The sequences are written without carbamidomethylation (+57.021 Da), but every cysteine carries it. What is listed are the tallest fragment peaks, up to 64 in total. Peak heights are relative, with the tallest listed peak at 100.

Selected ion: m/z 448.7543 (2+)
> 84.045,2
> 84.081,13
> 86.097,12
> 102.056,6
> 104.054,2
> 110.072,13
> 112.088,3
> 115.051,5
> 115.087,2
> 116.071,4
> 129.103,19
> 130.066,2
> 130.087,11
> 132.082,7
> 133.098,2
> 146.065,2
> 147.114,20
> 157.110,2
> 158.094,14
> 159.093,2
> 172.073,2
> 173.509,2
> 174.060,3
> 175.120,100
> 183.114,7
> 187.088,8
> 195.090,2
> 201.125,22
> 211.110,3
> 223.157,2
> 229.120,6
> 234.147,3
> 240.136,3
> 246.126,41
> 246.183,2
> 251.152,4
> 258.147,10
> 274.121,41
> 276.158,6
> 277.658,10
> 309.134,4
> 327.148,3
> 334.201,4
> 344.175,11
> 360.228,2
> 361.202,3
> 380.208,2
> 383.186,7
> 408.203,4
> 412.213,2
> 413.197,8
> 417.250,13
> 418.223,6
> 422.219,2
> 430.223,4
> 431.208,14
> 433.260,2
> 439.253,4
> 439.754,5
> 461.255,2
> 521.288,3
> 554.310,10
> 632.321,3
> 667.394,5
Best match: EVLHGNVK as its M+1 isotope
Match confidence: highly likely, 85%
Other candidates: KVDHIER (less likely, 10%)
The fragments do not clearly separate these candidates.
Backbone bonds with an ion: 6 of 7 | Measured neutral mass: 895.494 Da (M+1 peak)
Identified fragments (first sequence):
> 84.045,2 imm. E-H2O
> 84.081,13 imm. K-NH3
> 86.097,12 imm. L/I
> 102.056,6 a1
> 104.054,2 none
> 110.072,13 imm. H
> 112.088,3 none
> 115.051,5 none
> 115.087,2 none
> 116.071,4 none
> 129.103,19 y1-H2O
> 130.066,2 none
> 130.087,11 y1-NH3
> 132.082,7 none
> 133.098,2 none
> 146.065,2 none
> 147.114,20 y1
> 157.110,2 none
> 158.094,14 none
> 159.093,2 none
> 172.073,2 none
> 173.509,2 none
> 174.060,3 none
> 175.120,100 none
> 183.114,7 none
> 187.088,8 none
> 195.090,2 none
> 201.125,22 a2
> 211.110,3 b2-H2O
> 223.157,2 none
> 229.120,6 b2
> 234.147,3 none
> 240.136,3 b4 2+
> 246.126,41 none
> 246.183,2 y2
> 251.152,4 none
> 258.147,10 none
> 274.121,41 none
> 276.158,6 none
> 277.658,10 y5 2+
> 309.134,4 int HGN
> 327.148,3 none
> 334.201,4 y6 2+
> 344.175,11 none
> 360.228,2 y3
> 361.202,3 none
> 380.208,2 none
> 383.186,7 none
> 408.203,4 int HGNV
> 412.213,2 none
> 413.197,8 none
> 417.250,13 y4
> 418.223,6 none
> 422.219,2 int LHGN
> 430.223,4 none
> 431.208,14 none
> 433.260,2 none
> 439.253,4 parent-H2O 2+
> 439.754,5 parent-H2O 2+ iso1
> 461.255,2 b4-H2O
> 521.288,3 none
> 554.310,10 y5
> 632.321,3 b6-H2O
> 667.394,5 y6

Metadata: This one is from Saccharomyces cerevisiae. Recorded for this sample: method: nano C18 LC, Orbitrap Fusion DDA, label-free. The digesting enzyme was trypsin. Dissociation method: HCD.